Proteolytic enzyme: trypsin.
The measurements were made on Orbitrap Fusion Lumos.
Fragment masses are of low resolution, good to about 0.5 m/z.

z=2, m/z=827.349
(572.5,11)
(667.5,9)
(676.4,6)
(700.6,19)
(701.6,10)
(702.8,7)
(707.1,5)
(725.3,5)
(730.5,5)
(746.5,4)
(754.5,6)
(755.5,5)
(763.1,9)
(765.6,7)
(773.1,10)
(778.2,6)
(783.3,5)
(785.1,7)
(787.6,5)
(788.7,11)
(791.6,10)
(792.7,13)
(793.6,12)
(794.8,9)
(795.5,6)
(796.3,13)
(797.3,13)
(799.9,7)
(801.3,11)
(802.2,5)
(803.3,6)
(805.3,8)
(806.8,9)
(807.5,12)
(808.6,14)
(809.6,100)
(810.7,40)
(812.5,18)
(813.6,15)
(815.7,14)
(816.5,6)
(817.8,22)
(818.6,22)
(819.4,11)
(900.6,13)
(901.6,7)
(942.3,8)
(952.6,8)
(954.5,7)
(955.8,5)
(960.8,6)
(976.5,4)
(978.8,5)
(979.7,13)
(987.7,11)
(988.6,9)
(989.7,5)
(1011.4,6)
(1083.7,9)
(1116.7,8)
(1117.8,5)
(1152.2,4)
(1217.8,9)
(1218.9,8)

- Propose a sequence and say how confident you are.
  YSGETESAEGASESLH (confidence 99%)

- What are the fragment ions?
  572.5 is y5, 667.5 is b6, 700.6 is y7, 701.6 is y7 13C, 754.5 is b7, 807.5 is b8-H2O, 900.6 is y9, 901.6 is y9 13C, 954.5 is b9, 987.7 is y10, 1116.7 is y11, 1117.8 is y11 13C, 1217.8 is y12, 1218.9 is y12 13C

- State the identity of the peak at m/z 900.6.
  At m/z 900.6 the ion is y9, which denotes the last 9 residues (AEGASESLH), charge 1+.

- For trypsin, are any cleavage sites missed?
  None.

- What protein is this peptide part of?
  Fructose-bisphosphate aldolase (SELMODRAFT_176914, D8S4U1), residues 337 to 352 (other genes whose proteins hold it: 1).